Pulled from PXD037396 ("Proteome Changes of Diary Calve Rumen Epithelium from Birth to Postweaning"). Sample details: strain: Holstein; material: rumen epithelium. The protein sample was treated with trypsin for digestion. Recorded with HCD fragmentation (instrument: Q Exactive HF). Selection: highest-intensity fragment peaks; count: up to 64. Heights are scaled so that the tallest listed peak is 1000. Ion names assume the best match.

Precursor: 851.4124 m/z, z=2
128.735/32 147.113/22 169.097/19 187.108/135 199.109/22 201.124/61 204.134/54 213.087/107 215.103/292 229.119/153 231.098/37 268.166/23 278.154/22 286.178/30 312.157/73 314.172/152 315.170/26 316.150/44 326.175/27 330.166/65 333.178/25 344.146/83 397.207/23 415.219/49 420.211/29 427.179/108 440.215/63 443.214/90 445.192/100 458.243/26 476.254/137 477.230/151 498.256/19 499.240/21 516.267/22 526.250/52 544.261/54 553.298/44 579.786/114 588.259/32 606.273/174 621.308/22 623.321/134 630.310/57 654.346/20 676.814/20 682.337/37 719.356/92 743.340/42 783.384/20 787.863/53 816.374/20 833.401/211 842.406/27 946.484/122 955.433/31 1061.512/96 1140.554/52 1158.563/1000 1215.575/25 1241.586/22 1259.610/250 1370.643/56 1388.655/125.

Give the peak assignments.
147.113	y1
204.134	y2
333.178	y3
420.211	y4
477.230	y5
606.273	y6
719.356	y7
833.401	y8
946.484	y9
1061.512	y10
1158.563	y11
579.786	y11++
1259.610	y12
630.310	y12++
1388.655	y13
215.103	b2
314.172	b3
443.214	b4
544.261	b5
315.170	y3-H2O
316.150	y3-NH3
588.259	y6-H2O
816.374	y8-NH3
1140.554	y11-H2O
621.308	y12-H2O++
1370.643	y13-H2O
526.250	b5-H2O
187.108	a2
286.178	a3
415.219	a4
516.267	a5
842.406	parent-H2O++
199.109	int(TP)
201.124	int(VE-CO)
213.087	int(PD)
229.119	int(VE)
231.098	int(ET)
312.157	int(VET-H2O)
330.166	int(VET)
344.146	int(DVE)
440.215	int(PDIN)
445.192	int(DVET)
553.298	int(PDINI)
682.337	int(PDINIE)

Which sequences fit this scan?
VDVETPDINIEGSEGK
ID confidence: 0.99

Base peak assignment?
The peak at m/z 1158.563 belongs to y11, i.e. the last 11 residues (PDINIEGSEGK), charge 1+.

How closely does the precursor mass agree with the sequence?
The deviation from the calculated m/z of 851.4125 is -0.1 ppm.

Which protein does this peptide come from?
AHNAK nucleoprotein (AHNAK, A0A3Q1NE82), residues 3582 to 3597.